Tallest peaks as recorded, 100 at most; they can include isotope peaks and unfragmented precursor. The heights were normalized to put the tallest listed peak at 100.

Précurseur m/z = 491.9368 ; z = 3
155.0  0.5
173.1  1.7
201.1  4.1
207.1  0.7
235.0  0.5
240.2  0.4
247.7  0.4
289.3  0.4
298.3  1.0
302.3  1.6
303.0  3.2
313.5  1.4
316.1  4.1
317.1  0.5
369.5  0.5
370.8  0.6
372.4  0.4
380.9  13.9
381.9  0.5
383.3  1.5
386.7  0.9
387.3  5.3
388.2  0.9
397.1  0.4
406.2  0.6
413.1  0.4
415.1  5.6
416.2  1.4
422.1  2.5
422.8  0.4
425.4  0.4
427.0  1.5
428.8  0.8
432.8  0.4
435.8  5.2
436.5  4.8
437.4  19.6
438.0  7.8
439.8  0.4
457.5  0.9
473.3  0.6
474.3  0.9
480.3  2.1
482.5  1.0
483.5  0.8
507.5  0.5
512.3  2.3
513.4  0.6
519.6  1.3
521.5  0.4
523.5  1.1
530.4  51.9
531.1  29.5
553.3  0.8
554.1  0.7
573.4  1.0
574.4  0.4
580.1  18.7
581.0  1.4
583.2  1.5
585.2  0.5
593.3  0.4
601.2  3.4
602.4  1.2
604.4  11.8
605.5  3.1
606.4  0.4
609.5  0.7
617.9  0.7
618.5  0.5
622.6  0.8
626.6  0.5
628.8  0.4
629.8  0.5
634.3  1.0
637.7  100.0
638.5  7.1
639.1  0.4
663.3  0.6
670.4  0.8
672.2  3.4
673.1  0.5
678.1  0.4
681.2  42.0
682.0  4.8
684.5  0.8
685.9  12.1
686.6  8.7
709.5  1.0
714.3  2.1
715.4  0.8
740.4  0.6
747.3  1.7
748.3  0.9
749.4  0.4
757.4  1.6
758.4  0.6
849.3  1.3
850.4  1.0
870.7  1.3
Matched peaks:
- y6, 604.4
- y6²⁺, 303.0
- y7²⁺, 380.9
- y8²⁺, 437.4
- y9²⁺, 530.4
- y10²⁺, 580.1
- y11²⁺, 637.7
- y12²⁺, 681.2
- b2, 201.1
- b3, 316.1
- b4, 415.1
- b5, 601.2
- b6, 714.3
- b7²⁺, 435.8
- b4+i, 416.2
- b5+i, 602.4
- y6+i, 605.5
- b6+i, 715.4
Assignment: LSDVWIRPAFGGR - 99%
Modified residues: none
Calculated monoisotopic mass: 1472.7888 Da
Share of listed intensity explained: 67%
Neutral mass: 1472.789 Da

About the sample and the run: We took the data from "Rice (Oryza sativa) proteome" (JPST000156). Sampled organism(s): Oryza sativa. Recorded for this sample: material: undifferentiated cultured cells; extract: tryptic digest. The peptides come from proteins digested with trypsin. The spectra were recorded on LTQ Orbitrap. Expect fragment mass errors of up to 0.5 m/z.